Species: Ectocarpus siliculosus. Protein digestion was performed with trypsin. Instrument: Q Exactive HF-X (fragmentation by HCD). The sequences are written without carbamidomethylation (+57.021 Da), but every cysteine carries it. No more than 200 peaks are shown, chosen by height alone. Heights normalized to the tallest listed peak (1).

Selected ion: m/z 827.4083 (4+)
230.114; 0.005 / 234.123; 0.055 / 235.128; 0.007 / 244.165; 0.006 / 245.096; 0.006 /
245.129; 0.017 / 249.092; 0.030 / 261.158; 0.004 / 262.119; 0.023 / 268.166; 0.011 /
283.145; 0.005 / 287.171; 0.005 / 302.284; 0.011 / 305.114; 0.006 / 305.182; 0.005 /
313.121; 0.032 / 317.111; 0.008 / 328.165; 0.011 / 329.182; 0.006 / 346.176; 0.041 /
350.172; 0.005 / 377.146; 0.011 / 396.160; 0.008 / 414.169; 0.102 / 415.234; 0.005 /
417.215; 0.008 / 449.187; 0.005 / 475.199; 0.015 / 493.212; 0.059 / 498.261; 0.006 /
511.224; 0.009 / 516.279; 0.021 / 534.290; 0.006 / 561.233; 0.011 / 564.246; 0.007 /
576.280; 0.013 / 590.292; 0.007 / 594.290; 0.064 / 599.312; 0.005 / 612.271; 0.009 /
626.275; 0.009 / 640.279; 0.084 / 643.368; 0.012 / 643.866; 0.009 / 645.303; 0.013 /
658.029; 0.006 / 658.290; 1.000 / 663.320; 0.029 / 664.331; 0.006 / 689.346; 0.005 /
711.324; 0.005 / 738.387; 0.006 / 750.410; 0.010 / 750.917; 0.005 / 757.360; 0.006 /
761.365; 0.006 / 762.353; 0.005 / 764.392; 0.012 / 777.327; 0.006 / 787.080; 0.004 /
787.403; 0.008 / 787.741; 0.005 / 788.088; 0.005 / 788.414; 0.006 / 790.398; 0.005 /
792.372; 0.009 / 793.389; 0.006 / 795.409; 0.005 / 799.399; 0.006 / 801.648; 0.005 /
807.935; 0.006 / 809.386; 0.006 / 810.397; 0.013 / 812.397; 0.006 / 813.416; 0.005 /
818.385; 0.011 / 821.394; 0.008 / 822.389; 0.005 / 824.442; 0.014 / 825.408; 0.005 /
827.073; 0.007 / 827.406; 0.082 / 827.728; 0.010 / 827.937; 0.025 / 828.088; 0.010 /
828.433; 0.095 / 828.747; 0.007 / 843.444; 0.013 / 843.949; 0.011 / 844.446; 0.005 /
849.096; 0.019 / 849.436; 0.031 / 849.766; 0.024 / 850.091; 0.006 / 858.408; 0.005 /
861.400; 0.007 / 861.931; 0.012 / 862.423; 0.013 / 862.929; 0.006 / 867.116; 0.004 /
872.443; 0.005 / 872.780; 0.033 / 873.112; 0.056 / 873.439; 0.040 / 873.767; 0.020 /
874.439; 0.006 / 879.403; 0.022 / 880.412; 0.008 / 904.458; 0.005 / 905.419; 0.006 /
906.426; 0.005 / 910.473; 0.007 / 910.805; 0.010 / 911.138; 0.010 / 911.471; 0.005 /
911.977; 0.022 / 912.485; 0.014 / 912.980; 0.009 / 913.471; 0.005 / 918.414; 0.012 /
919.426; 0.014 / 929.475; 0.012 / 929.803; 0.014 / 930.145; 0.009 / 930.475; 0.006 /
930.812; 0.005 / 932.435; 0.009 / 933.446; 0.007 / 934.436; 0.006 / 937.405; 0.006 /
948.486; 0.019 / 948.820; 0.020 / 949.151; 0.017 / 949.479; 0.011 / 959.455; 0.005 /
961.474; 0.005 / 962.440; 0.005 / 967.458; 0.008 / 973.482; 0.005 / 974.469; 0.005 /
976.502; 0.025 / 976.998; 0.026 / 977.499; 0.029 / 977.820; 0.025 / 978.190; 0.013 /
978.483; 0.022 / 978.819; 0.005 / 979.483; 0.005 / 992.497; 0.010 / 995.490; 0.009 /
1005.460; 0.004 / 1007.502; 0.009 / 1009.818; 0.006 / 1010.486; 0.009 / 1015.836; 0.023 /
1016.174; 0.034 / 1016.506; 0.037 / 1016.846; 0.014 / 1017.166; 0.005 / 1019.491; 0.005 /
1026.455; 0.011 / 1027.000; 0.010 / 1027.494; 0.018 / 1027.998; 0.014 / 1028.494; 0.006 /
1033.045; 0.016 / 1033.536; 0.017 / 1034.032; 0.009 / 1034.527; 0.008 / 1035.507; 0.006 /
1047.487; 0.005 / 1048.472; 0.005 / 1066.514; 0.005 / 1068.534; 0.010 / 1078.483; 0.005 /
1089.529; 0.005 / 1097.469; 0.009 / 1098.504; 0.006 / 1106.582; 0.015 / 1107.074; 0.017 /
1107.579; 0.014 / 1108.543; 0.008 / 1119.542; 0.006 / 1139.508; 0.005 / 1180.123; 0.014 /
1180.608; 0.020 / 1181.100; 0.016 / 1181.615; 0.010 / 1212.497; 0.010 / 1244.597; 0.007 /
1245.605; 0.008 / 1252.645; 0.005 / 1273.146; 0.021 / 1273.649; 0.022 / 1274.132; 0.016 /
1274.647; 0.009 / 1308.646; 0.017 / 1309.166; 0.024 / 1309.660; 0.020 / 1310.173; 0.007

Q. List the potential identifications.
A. NFDSGGIAGEFFIEHADVDNIRKLEASAQR
How sure: very strong, 99%

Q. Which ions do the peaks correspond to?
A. y11++ at 643.368, y13++ +VD at 750.410, y14++ +D at 807.935, y15++ +A at 843.444, y16++ +H at 911.977, y17++ +E at 976.502, y18++ +I at 1033.045, y19++ +F at 1106.582, y20++ +F at 1180.123, y20+++ at 787.080, y22++ +GE at 1273.146, y22+++ at 849.096, y23++ +A at 1308.646, y23+++ at 872.780, y24+++ +I at 910.473, y25+++ +G at 929.475, y26+++ +G at 948.486, y28+++ +DS at 1015.836, b2 +NF at 262.119, b3 +D at 377.146, b8 at 762.353, b27+++ at 978.483, b2-NH3 at 245.096, a2 at 234.123, precursor++++ at 827.406, a2 isotope at 235.128, y11++ isotope at 643.866, y13++ isotope at 750.917, y15++ isotope at 843.949, y15++ 2nd isotope at 844.446, y22+++ isotope at 849.436, y22+++ 2nd isotope at 849.766, y23+++ isotope at 873.112, y23+++ 2nd isotope at 873.439, y23+++ 3rd isotope at 873.767, y24+++ isotope at 910.805, y24+++ 2nd isotope at 911.138, y24+++ 3rd isotope at 911.471, y16++ isotope at 912.485, y16++ 2nd isotope at 912.980, y25+++ isotope at 929.803, y25+++ 2nd isotope at 930.145, y25+++ 3rd isotope at 930.475, y26+++ isotope at 948.820, y26+++ 2nd isotope at 949.151, y26+++ 3rd isotope at 949.479, y17++ isotope at 976.998, y17++ 2nd isotope at 977.499, b27+++ isotope at 978.819, y28+++ isotope at 1016.174, y28+++ 2nd isotope at 1016.506, y28+++ 3rd isotope at 1016.846, y19++ isotope at 1107.074, y19++ 2nd isotope at 1107.579, y22++ isotope at 1273.649